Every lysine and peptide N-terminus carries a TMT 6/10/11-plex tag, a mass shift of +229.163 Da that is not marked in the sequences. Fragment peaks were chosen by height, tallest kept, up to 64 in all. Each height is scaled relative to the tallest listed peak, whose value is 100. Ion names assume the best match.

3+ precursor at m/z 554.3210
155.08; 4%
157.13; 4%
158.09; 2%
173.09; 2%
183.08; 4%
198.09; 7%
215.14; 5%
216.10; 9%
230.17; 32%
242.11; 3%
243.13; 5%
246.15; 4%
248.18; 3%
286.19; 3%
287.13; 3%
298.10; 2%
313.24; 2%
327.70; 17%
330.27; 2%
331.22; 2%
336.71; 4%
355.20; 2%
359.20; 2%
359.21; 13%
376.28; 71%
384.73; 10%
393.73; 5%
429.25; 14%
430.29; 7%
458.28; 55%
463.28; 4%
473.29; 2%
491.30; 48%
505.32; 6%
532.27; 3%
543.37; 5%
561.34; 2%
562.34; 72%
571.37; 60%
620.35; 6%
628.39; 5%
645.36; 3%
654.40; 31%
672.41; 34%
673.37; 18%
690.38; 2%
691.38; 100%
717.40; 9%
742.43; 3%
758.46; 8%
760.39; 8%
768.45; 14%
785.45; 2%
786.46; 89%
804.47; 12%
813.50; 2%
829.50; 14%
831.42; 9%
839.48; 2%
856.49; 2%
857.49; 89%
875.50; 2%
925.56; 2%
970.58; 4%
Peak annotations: 376.28 y1, 491.30 y2, 246.15 y2^2+, 562.34 y3, 691.38 y4, 804.47 y5, 875.50 y6, 359.21 b1, 458.28 b2, 571.37 b3, 672.41 b4, 786.46 b5, 857.49 b6, 970.58 b7, 473.29 y2-H2O, 673.37 y4-H2O, 393.73 y5-H2O^2+, 429.25 y6-H2O^2+, 654.40 b4-H2O, 768.45 b5-H2O, 839.48 b6-H2O, 331.22 a1, 430.29 a2, 543.37 a3, 758.46 a5, 829.50 a6, 198.09 int TN-H2O, 215.14 int IT, 216.10 int TN, 243.13 int IE, 287.13 int TNA, 230.17 intact tag
ID: EVITNAIEADK, probability 99%
Mods: only the fixed ones
Matched intensity: 86%
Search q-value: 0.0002
Taxon: Drosophila melanogaster
Order taken from the database: none

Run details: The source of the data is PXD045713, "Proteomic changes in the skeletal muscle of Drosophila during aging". The analysed material came from Drosophila melanogaster. The proteins underwent trypsin digestion. Fragmentation by HCD; spectra measured on Orbitrap Fusion.